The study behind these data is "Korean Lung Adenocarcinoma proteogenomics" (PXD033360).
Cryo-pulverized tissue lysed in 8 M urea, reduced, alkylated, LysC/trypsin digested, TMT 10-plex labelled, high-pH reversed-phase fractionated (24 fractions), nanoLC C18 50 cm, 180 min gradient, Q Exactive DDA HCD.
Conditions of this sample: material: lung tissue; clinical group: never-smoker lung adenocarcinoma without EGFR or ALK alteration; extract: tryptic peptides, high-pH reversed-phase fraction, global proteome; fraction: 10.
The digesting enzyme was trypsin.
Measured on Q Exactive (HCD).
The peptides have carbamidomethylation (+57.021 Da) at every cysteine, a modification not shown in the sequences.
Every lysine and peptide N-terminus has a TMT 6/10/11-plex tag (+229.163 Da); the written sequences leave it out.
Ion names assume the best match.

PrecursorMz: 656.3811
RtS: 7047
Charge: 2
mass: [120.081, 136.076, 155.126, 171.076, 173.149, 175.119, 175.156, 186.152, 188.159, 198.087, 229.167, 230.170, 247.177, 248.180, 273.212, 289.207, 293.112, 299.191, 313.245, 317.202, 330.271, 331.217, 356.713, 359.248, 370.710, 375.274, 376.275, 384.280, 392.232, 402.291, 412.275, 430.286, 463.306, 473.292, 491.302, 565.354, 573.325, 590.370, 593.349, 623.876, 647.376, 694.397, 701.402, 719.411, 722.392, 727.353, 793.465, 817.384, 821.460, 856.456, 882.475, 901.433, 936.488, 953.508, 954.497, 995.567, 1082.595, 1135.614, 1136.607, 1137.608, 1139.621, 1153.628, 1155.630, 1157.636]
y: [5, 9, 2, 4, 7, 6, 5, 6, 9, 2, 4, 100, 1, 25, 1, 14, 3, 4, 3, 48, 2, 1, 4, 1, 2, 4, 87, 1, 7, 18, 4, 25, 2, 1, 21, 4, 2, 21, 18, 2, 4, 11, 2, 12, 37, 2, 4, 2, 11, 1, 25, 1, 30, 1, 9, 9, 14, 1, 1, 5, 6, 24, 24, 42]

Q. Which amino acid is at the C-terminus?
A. K, that is, lysine.

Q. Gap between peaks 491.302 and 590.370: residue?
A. The gap amounts to 99.068; the matching residue is valine (V) at residue mass 99.068.

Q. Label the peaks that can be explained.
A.
376.275	y1
491.302	y2
590.370	y3
719.411	y4
882.475	y5
995.567	y6
317.202	b1
430.286	b2
593.349	b3
722.392	b4
821.460	b5
936.488	b6
359.248	y1-NH3
473.292	y2-H2O
701.402	y4-H2O
412.275	b2-H2O
289.207	a1
402.291	a2
565.354	a3
694.397	a4
793.465	a5
647.376	precursor-H2O++
293.112	internal-YE
136.076	imm. Y
230.170	intact tag

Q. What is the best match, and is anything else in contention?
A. SIYEVDK
ID confidence: almost certain
Lower-ranked matches: none

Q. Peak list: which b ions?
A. b1, b2, b3, b4, b5 and b6.